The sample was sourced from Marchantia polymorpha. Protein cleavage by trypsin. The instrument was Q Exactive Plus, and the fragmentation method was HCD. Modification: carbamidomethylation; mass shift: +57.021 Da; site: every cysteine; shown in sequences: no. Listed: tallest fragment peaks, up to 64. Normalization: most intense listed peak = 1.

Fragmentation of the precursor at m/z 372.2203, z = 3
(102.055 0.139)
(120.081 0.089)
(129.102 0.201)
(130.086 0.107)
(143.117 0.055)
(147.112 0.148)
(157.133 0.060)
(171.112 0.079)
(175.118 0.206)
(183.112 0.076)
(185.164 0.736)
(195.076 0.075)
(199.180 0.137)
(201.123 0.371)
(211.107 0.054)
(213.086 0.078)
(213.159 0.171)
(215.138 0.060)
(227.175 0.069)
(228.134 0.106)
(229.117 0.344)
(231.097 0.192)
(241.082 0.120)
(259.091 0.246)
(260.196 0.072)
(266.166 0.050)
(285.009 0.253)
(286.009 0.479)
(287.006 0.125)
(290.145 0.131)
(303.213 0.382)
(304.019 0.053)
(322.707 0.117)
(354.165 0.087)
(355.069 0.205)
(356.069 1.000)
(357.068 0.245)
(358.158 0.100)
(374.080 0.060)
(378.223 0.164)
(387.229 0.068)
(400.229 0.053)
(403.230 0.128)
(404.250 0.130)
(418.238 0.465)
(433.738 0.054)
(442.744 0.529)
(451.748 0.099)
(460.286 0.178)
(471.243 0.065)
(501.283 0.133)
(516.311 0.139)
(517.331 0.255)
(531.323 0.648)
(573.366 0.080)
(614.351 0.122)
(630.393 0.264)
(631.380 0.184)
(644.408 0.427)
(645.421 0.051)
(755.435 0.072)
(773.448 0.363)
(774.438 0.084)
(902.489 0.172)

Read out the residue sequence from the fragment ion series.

For the precursor at m/z 372.2203 in charge state 3+, the neutral mass is 1113.639 Da.

Stepping through the y ions from the C-terminus, beginning from water plus a proton (19.018):
y1 147.112: +128.094 = K
y2 303.213: +156.101 = R
y3 418.238: +115.025 = D
y4 531.323: +113.085 = L/I
y5 644.408: +113.085 = L/I
y6 773.448: +129.040 = E
y7 902.489: +129.041 = E
Delta mass, final y ion to intact peptide (MH+): 212.16 = a gap consistent with L/I + V

Series: b; read from: N-terminus; start: a proton (1.007):
b2 213.159: +212.152 = a gap consistent with L/I + V
b4 471.243: +258.084 = possibly E + E

So far the sequence reads [gap 212.152]EELLDRK, with masses in place of the unread parts. Mass does not tell L from I, so L stands for either.

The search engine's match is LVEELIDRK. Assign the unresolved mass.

Gap 212.152 -> LV (212.152)
Total: 1113.639 Da calculated, 1113.639 Da from the precursor.

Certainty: 0.99
Fragment assignments:
ion	m/z
y1+	147.112
y2+	303.213
y3+	418.238
y4+	531.323
y4++	266.166
y5+	644.408
y5++	322.707
y6+	773.448
y6++	387.229
y7+	902.489
y7++	451.748
y8++	501.283
b2+	213.159
b4+	471.243
y1-H2O+	129.102
y1-NH3+	130.086
y3-H2O+	400.229
y6-H2O+	755.435
y6-H2O++	378.223
y7-H2O++	442.744
a2+	185.164
int(LI-CO)	199.180
int(VE-CO)	201.123
int(VE-H2O)	211.107
int(LI)	227.175
int(VE)	229.117
int(EE-CO)	231.097
int(EE-H2O)	241.082
int(EE)	259.091
int(VEE)	358.158
E immonium	102.055